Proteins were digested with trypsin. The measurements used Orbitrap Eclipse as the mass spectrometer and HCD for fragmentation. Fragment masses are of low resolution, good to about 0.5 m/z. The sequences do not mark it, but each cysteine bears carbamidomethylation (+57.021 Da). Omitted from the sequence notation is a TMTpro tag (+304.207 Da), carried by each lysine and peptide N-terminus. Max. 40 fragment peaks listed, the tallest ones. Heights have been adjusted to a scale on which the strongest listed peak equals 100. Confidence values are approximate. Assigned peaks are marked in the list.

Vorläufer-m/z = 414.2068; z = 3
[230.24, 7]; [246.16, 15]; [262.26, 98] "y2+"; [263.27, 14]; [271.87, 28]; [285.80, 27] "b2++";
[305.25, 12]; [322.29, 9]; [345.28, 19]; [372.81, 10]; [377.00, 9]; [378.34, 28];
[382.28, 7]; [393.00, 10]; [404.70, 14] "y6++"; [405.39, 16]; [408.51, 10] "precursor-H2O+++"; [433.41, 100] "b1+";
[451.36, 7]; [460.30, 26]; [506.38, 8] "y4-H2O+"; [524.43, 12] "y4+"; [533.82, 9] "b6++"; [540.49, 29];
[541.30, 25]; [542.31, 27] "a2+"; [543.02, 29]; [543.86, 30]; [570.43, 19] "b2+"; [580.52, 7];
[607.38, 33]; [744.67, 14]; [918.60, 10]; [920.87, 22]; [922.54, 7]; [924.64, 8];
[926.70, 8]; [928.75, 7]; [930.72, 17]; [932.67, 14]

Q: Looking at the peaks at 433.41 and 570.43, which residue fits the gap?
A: Between the peaks lies a gap of 137.02, matching histidine (H), for which the residue mass is 137.06.

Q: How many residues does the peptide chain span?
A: 7 amino acid residues.

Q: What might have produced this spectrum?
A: QHFM(ox)DSR, 0.99

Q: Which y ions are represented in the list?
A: y2, y4 and y6.